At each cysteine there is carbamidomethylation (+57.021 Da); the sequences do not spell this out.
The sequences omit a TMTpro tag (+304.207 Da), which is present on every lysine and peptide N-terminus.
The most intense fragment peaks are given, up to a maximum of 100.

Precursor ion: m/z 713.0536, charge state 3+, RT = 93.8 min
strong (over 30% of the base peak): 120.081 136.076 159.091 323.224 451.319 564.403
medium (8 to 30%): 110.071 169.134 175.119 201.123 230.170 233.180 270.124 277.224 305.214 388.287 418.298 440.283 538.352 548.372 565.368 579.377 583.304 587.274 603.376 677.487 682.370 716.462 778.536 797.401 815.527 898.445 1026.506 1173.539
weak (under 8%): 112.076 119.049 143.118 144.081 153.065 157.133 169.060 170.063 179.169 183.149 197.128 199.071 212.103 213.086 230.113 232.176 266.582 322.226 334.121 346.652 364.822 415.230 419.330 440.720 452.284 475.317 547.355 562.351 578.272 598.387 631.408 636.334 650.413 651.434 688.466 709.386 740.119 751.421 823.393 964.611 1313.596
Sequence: YDVDTQM[+15.9949]WTILK (prob. 99%)
Modified residues: oxidation on M7 | Formula: C85[13C]14H155N17[15N]4O28S | Calculated monoisotopic mass: 2136.1422 Da | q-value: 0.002 | Source protein: Attractin (ATRN, O75882) | Neutral mass: 2136.139 Da
Assigned peaks:
451.319: y1 +K
564.403: y2 +L
677.487: y3 +I
778.536: y4 +T
964.611: y5 +W
583.304: b2 +YD
682.370: b3 +V
797.401: b4 +D
898.445: b5 +T
1026.506: b6 +Q
1173.539: b7 +M[+15.9949]
440.283: a1
212.103: internal-TQ-H2O
230.113: internal-TQ
334.121: internal-M[+15.9949]W
136.076: immonium Y
159.091: immonium W
305.214: tag ion

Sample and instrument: Organism(s): Homo sapiens. Protease: trypsin. Spectra were acquired by HCD fragmentation; the instrument was Orbitrap Exploris 480.